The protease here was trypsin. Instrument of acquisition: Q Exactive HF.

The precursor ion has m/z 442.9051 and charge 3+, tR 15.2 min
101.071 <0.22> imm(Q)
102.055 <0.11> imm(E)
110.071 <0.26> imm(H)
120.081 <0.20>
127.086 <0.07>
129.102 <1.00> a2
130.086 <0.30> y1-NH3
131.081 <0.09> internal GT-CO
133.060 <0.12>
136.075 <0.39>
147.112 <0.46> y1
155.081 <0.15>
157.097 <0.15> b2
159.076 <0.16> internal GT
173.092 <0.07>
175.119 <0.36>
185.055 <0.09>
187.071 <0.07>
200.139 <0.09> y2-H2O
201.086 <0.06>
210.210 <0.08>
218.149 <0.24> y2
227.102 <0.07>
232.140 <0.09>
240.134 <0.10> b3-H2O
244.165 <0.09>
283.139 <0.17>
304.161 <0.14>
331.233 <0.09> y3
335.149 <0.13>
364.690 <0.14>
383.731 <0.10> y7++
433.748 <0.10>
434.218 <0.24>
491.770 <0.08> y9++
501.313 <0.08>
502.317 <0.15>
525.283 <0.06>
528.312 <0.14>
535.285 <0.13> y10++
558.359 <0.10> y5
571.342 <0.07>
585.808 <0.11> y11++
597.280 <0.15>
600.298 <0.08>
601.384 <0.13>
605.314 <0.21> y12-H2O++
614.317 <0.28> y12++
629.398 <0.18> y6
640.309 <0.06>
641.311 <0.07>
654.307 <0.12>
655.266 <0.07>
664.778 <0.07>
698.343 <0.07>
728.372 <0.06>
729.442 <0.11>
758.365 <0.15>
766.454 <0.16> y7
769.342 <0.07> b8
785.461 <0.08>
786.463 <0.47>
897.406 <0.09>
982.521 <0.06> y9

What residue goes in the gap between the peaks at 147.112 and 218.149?
Gap: 71.037 | Match: alanine (A) | Residue mass: 71.037

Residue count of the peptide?
Residue count: 13.

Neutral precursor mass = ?
1325.693 Da, the result of (m/z minus 1.00728) times 3.

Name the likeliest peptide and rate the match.
VGTSSEHAVQLAK - 99%

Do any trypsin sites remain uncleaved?
It has none.

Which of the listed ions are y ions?
y1, y2, y3, y5, y6, y7, y9, y10, y11 and y12.

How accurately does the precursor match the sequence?
The mass error is -0.3 ppm, as the calculated m/z is 442.9053.

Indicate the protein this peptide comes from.
Uncharacterized protein LOC116291913 (LOC116291913, A0A6P8HGN3, Actinia tenebrosa), residues 49 to 61.